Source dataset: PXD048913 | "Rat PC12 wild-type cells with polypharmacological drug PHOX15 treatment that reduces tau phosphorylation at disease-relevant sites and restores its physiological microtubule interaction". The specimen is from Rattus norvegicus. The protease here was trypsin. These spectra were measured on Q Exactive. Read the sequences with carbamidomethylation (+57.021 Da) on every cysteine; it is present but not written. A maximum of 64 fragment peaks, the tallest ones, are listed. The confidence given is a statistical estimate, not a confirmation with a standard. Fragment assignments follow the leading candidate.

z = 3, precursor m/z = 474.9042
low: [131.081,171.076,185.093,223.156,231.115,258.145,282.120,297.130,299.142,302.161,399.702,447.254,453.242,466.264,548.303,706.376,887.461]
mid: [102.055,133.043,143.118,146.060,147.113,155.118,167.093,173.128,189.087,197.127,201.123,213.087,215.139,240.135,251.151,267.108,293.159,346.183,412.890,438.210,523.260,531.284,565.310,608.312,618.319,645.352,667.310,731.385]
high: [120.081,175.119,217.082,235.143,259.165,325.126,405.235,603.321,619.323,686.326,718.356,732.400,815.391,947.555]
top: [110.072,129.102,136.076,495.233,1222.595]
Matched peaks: 147.113 (y1) | 603.321 (y5) | 302.161 (y5^2) | 718.356 (y6) | 815.391 (y7) | 618.319 (y11^2) | 325.126 (b3) | 438.210 (b4) | 495.233 (b5) | 608.312 (b6) | 129.102 (y1-18) | 293.159 (y5-18^2) | 297.130 (a3) | 102.055 (E immonium) | 110.072 (H immonium)
Top candidate: (+43.01)-SGHLGLPDEGNRK, likely